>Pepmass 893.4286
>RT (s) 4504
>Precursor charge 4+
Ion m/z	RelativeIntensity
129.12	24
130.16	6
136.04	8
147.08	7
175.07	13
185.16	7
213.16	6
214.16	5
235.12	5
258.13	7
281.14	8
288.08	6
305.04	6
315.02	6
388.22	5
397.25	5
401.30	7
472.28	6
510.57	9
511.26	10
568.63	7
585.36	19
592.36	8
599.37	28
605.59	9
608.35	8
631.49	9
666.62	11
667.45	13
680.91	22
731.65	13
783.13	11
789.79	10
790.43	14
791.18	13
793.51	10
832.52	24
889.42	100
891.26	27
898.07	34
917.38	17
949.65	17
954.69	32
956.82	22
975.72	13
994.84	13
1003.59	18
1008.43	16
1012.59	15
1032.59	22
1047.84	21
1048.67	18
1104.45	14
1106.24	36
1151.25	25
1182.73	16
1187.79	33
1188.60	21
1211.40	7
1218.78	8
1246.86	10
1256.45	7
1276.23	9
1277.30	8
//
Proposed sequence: TREMEQNNGHYFDTAIVNSDLDKAYQELLR
Chance of being right: 0.99
PTMs: none | Formula: C153H236N44O53S | Mass error: +0.2 ppm | Bonds covered: 15 of 29 | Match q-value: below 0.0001 | Protein match: Protein PALS1 (Pals1, Q9JLB2) | Species: Mus musculus | Neutral mass: 3569.685 Da | Order not shown by the fragments: T1-R2, E3-Q6, N7-G9, D13-A15, N18-S19, D20-L21, K23-E27
Peak assignments:
- 175.07: y1
- 288.08: y2
- 401.30: y3
- 568.63: y9²⁺
- 783.13: y13²⁺
- 832.52: y14²⁺
- 1032.59: y18²⁺
- 1106.24: y19²⁺
- 1187.79: y20²⁺
- 1256.45: y21²⁺
- 258.13: b2
- 388.22: b6²⁺
- 680.91: b11²⁺
- 898.07: b15²⁺
- 954.69: b16²⁺
- 1104.45: b19²⁺
- 1218.78: b21²⁺
- 1276.23: b22²⁺
- 599.37: b10²⁺ or b15³⁺
- 1003.59: y8-NH3 or b8
- 136.04: imm Y

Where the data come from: Species sampled: Mus musculus. Conditions of this sample: strain: TX1072 female embryonic stem cell line or derived clone; material: embryonic stem cell nuclear extract; extract: anti-FLAG immunoprecipitation, on-bead digest. Digestion was done with trypsin. These are HCD spectra acquired on Orbitrap Fusion. Fragment m/z values are accurate only to about 0.5.